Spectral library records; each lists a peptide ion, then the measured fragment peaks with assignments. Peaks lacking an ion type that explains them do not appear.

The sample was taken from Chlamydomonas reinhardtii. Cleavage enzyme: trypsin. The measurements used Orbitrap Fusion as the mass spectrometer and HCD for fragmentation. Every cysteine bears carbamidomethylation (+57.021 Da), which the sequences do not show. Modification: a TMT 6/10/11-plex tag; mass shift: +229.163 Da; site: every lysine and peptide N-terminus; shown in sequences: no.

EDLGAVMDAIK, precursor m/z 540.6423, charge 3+
104.053 10 "immonium M"
219.079 2 "internal MD-CO"
230.170 7 "intact tag"
247.075 9 "internal MD"
318.113 5 "internal MDA"
346.142 3 "internal VMD"
376.276 62 "y_1"
474.238 5 "b_2"
489.360 40 "y_2"
560.398 25 "y_3"
587.320 4 "b_3"
644.346 27 "b_4"
675.425 38 "y_4"
687.388 9 "a_5"
715.384 100 "b_5"
786.457 6 "a_6"
788.454 2 "y_5-H2O"
806.465 17 "y_5"
814.453 60 "b_6"
945.499 4 "b_7"
1060.517 8 "b_8"
1131.554 7 "b_9"
Confidence: 99%

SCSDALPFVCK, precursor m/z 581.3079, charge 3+
120.080 2 "immonium F"
217.134 31 "internal PF-CO"
230.170 8 "intact tag"
245.128 25 "internal PF"
268.656 3 "y_2++"
317.203 2 "b_1"
318.194 3 "y_3++"
344.198 7 "internal PFV"
376.276 20 "y_1"
440.253 29 "y_5++"
477.234 4 "b_2"
536.307 72 "y_2"
564.269 2 "b_3"
635.376 54 "y_3"
679.293 58 "b_4"
750.331 100 "b_5"
782.445 25 "y_4"
835.418 16 "a_6"
845.408 2 "b_6-H2O"
863.415 82 "b_6"
879.497 50 "y_5"
960.460 1 "b_7"
1079.538 2 "a_8"
1107.531 5 "b_8"
Confidence: 99%

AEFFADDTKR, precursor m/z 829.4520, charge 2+
175.119 14 "y_1"
230.171 24 "intact tag"
273.212 6 "a_1"
301.207 11 "b_1"
402.254 5 "a_2"
430.251 24 "b_2"
549.324 5 "a_3"
577.318 13 "b_3"
614.832 7 "y_8++"
616.399 5 "y_3-NH3"
633.426 44 "y_3"
679.354 3 "y_9++"
724.387 10 "b_4"
731.432 4 "y_4-NH3"
742.391 7 "b_9++"
748.454 38 "y_4"
795.429 5 "b_5"
820.449 41 "parent-H2O++"
820.942 100 "parent-NH3++"
846.458 2 "y_5-NH3"
863.480 5 "y_5"
910.454 36 "b_6"
934.515 11 "y_6"
1025.480 40 "b_7"
1064.562 3 "y_7-NH3"
1081.583 14 "y_7"
1228.650 17 "y_8"
1339.703 2 "y_9-H2O"
1357.696 10 "y_9"
1483.768 9 "b_9"
Confidence: 99%

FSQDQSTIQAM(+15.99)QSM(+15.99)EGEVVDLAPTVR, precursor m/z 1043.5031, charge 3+
101.070 6 "immonium Q"
175.119 17 "y_1"
216.100 5 "internal SQ"
230.170 10 "intact tag"
235.075 5 "internal SM(+15.99)"
276.101 5 "internal M(+15.99)Q"
347.138 11 "internal QAM(+15.99)"
377.238 6 "b_1"
455.263 8 "y_4-NH3"
472.289 100 "y_4"
543.326 53 "y_5"
592.334 10 "b_3"
656.410 41 "y_6"
707.357 34 "b_4"
771.440 49 "y_7"
817.409 6 "b_5-H2O"
835.419 30 "b_5"
870.504 53 "y_8"
904.440 8 "b_6-H2O"
922.449 27 "b_6"
969.581 29 "y_9"
995.495 10 "a_7"
1005.479 27 "b_7-H2O"
1023.498 61 "b_7"
1118.568 17 "b_8-H2O"
1136.579 71 "b_8"
1155.644 47 "y_11"
1264.638 55 "b_9"
1284.680 21 "y_12"
1335.678 35 "b_10"
1482.705 10 "b_11"
1518.741 9 "y_14"
Confidence: 90%

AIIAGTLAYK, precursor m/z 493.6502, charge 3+
136.076 13 "immonium Y"
157.134 3 "internal IA-CO"
185.129 2 "internal IA"
230.171 9 "intact tag"
270.174 4 "y_2++"
301.207 5 "b_1"
376.276 51 "y_1"
386.300 2 "a_2"
414.292 18 "b_2"
499.380 2 "a_3"
527.377 39 "b_3"
539.340 100 "y_2"
592.367 1 "y_3-H2O"
598.414 26 "b_4"
610.377 84 "y_3"
655.436 40 "b_5"
723.463 10 "y_4"
728.489 11 "a_6"
738.473 50 "b_6-H2O"
756.484 66 "b_6"
851.560 4 "b_7-H2O"
869.568 5 "b_7"
922.594 1 "b_8-H2O"
940.606 5 "b_8"
Confidence: 99%